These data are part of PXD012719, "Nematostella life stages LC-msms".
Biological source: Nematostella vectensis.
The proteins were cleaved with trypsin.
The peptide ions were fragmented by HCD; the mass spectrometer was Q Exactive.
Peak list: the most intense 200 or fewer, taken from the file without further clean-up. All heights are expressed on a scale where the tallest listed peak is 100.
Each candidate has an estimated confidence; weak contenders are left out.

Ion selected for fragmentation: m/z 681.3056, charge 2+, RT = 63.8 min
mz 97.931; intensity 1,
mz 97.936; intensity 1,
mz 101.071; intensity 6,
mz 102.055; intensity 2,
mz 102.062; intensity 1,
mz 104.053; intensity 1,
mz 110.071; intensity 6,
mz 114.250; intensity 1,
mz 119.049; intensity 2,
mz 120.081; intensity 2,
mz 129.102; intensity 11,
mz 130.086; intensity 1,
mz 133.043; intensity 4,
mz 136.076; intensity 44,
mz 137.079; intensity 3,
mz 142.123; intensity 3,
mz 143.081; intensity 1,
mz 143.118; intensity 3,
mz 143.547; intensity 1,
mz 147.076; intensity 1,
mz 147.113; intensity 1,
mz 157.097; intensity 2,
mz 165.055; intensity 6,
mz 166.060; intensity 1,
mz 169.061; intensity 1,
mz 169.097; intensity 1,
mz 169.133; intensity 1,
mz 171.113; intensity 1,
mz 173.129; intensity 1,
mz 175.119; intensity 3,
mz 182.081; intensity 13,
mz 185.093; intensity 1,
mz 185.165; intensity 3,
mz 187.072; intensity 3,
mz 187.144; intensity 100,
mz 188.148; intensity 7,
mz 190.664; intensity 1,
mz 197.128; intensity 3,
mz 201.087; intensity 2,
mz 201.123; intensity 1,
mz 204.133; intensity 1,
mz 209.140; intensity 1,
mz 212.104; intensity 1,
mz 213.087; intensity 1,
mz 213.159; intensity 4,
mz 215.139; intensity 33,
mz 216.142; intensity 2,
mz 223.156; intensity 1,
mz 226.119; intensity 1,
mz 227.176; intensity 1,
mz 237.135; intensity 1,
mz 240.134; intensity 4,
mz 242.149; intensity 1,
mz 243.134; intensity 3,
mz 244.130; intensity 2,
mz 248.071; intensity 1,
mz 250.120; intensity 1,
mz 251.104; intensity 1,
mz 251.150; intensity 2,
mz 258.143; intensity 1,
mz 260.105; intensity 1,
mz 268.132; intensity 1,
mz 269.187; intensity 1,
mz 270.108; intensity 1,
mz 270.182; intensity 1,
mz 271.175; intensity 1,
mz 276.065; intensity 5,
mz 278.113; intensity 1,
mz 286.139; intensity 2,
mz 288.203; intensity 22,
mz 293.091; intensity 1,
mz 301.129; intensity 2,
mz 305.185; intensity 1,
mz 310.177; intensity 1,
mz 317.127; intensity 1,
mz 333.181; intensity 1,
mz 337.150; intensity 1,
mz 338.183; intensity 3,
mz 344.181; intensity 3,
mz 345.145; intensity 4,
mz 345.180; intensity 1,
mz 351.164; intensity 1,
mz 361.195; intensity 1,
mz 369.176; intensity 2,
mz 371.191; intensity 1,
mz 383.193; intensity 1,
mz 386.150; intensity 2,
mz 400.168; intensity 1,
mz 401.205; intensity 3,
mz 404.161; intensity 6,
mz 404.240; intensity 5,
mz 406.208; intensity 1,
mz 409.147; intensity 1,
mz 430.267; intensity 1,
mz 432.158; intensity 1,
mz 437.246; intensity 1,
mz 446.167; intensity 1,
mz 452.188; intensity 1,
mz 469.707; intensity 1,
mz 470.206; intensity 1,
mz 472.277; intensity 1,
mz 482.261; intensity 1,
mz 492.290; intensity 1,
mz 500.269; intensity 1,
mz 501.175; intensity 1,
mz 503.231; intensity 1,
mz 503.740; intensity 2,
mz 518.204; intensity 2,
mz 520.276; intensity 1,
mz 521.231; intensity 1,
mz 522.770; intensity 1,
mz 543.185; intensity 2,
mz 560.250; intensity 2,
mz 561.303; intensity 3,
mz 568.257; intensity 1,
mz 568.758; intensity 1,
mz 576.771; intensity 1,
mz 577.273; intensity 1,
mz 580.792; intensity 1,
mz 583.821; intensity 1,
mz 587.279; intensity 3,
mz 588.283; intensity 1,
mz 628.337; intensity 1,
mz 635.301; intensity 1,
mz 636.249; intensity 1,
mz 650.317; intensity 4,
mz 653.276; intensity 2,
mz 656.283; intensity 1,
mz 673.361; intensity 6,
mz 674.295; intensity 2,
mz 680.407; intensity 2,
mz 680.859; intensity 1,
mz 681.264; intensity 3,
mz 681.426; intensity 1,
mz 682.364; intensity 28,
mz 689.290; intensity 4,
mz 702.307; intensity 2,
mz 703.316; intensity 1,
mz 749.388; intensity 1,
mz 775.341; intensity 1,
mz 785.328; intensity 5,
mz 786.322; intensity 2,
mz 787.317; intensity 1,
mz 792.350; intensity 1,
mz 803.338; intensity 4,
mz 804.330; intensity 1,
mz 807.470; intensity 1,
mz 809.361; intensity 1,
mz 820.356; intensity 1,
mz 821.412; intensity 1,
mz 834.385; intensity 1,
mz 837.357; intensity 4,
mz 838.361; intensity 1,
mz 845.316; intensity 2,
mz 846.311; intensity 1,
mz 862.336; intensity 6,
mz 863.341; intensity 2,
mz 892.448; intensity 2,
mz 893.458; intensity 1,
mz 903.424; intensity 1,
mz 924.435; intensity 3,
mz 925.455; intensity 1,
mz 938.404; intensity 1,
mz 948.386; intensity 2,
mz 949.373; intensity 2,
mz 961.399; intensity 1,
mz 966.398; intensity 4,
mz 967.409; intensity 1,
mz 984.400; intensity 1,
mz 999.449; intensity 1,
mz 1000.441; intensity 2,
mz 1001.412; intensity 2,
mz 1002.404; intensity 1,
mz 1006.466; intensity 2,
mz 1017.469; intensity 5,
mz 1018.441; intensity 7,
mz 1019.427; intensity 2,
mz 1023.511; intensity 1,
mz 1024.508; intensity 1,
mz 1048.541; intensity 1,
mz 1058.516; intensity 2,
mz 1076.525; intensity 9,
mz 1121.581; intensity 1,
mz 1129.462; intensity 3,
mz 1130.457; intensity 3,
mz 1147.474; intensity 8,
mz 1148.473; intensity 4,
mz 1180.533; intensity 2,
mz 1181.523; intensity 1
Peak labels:
ion	m/z
immonium E	102.055
internal GV-28	129.102
immonium C(cam)	133.043
immonium Y	136.076
immonium Y M+1	137.079
internal GV	157.097
internal EG-18	169.061
y1	182.081
internal EG	187.072
a2	187.144
a2 M+1	188.148
b2-18	197.128
b2	215.139
b2 M+1	216.142
internal IE	243.134
internal DK	244.130
internal C(cam)D-28	248.071
internal NY-28	250.120
internal VC(cam)	260.105
internal EGV-18	268.132
internal C(cam)D	276.065
internal NY	278.113
internal EGV	286.139
internal GVC(cam)	317.127
b3	344.181
y2	345.145
b3 M+1	345.180
b4-18	383.193
b4	401.205
internal C(cam)DK	404.161
internal KNY	406.208
internal GVC(cam)D	432.158
a5	472.277
b5-18	482.261
b5	500.269
internal VC(cam)DK	503.231
internal C(cam)DKN	518.204
y4	587.279
y4 M+1	588.283
y5	702.307
y5 M+1	703.316
b7	775.341
y6-17	845.316
y6-17 M+1	846.311
y6	862.336
y6 M+1	863.341
b8	903.424
y7	961.399
b9-18	999.449
b9-17	1000.441
y8-17	1001.412
b9	1017.469
y8	1018.441
y9-18	1129.462
y9-17	1130.457
y9	1147.474
y9 M+1	1148.473
b10	1180.533
Proposed sequence: TIEGVC(cam)DKNYY
Match probability: 0.99
Modified residues: carbamidomethylation on C6
Precursor mass error: -0.2 ppm
Intensity explained: 57%
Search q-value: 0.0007
From protein: Large ribosomal subunit protein eL28 (NEMVEDRAFT_v1g236761, A7RYT2)
Species: Nematostella vectensis
Precursor neutral mass: 1360.597 Da
Residues whose order the peaks leave open: T1-I2